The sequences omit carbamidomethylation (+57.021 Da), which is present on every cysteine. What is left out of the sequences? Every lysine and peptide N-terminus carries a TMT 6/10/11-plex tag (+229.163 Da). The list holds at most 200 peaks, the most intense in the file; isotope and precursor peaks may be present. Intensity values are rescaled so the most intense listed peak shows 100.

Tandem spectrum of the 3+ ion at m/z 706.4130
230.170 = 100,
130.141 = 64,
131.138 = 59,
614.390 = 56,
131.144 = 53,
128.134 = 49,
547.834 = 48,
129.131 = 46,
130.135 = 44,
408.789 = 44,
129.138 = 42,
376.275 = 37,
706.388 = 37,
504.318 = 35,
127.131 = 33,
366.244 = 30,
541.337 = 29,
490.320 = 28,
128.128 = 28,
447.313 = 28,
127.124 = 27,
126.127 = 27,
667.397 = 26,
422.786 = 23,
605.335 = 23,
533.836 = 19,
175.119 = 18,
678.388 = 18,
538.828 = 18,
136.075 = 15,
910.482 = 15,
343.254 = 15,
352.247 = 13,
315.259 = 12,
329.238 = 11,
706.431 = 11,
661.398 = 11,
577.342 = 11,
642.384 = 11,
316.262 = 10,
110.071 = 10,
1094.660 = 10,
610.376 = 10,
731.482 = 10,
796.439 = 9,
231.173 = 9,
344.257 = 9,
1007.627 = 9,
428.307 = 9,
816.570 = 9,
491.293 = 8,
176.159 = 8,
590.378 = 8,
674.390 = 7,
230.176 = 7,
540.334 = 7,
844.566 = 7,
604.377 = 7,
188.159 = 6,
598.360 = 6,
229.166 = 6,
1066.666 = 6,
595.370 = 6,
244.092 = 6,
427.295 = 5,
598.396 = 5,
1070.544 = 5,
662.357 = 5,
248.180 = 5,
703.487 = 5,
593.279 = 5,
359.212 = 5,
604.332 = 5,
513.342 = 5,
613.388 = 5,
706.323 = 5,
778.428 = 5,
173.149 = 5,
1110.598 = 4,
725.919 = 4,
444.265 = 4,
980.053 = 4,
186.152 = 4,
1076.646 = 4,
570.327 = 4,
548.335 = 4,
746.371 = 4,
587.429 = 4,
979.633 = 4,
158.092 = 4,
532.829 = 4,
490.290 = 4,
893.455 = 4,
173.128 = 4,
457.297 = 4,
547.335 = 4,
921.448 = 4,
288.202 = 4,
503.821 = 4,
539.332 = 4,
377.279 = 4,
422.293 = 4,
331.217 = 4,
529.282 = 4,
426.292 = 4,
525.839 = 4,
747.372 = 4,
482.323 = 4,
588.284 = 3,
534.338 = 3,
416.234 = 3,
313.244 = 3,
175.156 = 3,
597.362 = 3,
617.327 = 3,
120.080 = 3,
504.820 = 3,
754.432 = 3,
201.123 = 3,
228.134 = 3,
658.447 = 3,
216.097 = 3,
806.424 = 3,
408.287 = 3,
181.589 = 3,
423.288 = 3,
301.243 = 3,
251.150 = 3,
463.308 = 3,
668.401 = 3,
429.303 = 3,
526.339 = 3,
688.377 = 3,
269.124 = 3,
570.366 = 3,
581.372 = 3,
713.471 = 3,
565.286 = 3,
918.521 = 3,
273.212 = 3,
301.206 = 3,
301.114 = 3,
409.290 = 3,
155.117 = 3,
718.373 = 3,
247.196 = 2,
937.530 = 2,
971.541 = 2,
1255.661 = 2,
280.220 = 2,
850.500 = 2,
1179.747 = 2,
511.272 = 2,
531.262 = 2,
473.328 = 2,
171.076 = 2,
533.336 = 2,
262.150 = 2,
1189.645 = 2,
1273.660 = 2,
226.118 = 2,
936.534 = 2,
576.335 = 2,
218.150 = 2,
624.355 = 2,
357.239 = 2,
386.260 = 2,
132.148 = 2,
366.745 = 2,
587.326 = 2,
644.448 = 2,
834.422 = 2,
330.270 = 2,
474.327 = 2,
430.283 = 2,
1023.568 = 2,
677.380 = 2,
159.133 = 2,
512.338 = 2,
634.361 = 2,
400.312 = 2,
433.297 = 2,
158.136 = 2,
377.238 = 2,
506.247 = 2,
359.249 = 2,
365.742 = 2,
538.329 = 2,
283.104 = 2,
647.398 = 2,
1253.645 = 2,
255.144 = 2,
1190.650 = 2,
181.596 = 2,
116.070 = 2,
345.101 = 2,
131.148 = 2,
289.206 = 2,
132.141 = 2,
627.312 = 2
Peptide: KGSIYSINEGYAK
Estimated confidence: secure, 99%
Modifications: only the fixed ones | Elemental formula: C88[13C]12H160N19[15N]3O27 | Calculated mass: 2116.2137 Da | Precursor error: +1.6 ppm | Observed mass: 2116.217 Da
Annotation:
230.170  cleaved tag
130.141  tag reporter
131.138  tag reporter
131.144  tag reporter
128.134  tag reporter
547.834  b6²⁺
129.131  tag reporter
130.135  tag reporter
129.138  tag reporter
376.275  y1
504.318  b5²⁺
127.131  tag reporter
366.244  b3²⁺
128.128  tag reporter
447.313  y2
127.124  tag reporter
126.127  tag reporter
667.397  y4
422.786  b4²⁺
538.828  b6-H2O²⁺
136.075  immonium Y
910.482  y6
661.398  b8²⁺
1094.660  b6
610.376  y3
731.482  b3
796.439  y5
231.173  cleaved tag M+1
1007.627  b5
816.570  a4
844.566  b4
604.377  b7²⁺
1066.666  a6
595.370  b7-H2O²⁺
703.487  a3
778.428  y5-H2O
1110.598  y8
725.919  b9²⁺
1076.646  b6-H2O
548.335  b6²⁺ M+1
587.429  b1
979.633  a5
893.455  y6-NH3
539.332  b6-H2O²⁺ M+1
377.279  y1 M+1
504.820  b5²⁺ M+1
754.432  b10²⁺
423.288  b4²⁺ M+1
668.401  y4 M+1
429.303  y2-H2O
713.471  b3-H2O
301.114  internal-NEG
1255.661  y9-H2O
1273.660  y9
357.239  b3-H2O²⁺
132.148  tag reporter M+1
366.745  b3²⁺ M+1
644.448  b2
430.283  y2-NH3
1023.568  y7
359.249  y1-NH3
283.104  internal-NEG-H2O
131.148  tag reporter
132.141  tag reporter M+1

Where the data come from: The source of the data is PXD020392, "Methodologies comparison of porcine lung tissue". Sampled organism(s): Sus scrofa domesticus. Experimental condition: material: lung tissue; tmt mix: control and hydrogen sulfide inhalation lung samples; fraction: fraction 4. Proteins were cut into peptides with trypsin. For these measurements the instrument was Orbitrap Fusion Lumos and fragmentation was done by HCD.